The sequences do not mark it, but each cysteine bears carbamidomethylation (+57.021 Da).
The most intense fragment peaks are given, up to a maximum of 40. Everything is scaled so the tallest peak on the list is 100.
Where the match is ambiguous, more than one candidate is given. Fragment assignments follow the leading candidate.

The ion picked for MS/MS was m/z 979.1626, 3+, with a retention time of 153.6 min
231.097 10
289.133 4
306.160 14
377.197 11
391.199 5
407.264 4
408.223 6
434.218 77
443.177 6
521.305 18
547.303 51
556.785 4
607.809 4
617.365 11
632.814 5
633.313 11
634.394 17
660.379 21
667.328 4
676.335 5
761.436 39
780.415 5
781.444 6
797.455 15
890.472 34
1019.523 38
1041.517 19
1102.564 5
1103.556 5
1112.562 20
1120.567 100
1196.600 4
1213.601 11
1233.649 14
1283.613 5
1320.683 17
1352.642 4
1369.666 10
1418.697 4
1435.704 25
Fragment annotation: 306.160 = y2+ +MR | 377.197 = y3+ +A | 434.218 = y4+ +G | 547.303 = y5+ +L | 660.379 = y6+ +I | 761.436 = y7+ +T | 890.472 = y8+ +E | 1019.523 = y9+ +E | 1120.567 = y10+ +T | 1233.649 = y11+ +I | 1320.683 = y12+ +S | 1435.704 = y13+ +D | 408.223 = b4+ | 521.305 = b5+ +I | 634.394 = b6+ +L | 797.455 = b7+ +Y | 1041.517 = b9+ +DE | 1112.562 = b10+ +A | 1213.601 = b11+ +T | 289.133 = y2-NH3+ | 1102.564 = y10-H2O+ | 1103.556 = y10-NH3+ | 1418.697 = y13-NH3+ | 391.199 = b4-NH3+ | 617.365 = b6-NH3+ | 1196.600 = b11-NH3+ | 1283.613 = b12-NH3+ | 1369.666 = b13-H2O+ | 231.097 = int. TE | 407.264 = int. PPVI
Candidates, best first:
1. NPPVILYDEATSSLDSITEETILGAMR (confident, 99%)
Formula: C127H207N31O46S
Calculated mass: 2934.4532 Da
Precursor error: +4.3 ppm
Share of listed intensity explained: 92%
Backbone bonds with an ion: 19 of 26
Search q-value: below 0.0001
Protein's organism: Mus musculus

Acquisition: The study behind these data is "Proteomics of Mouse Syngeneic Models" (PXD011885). The analysed material came from Mus musculus. Recorded for this sample: strain: 4T1; tumor type: breast cancer; extract: membrane-enriched fraction. For digestion, trypsin was used. For these measurements the instrument was Q Exactive and fragmentation was done by HCD.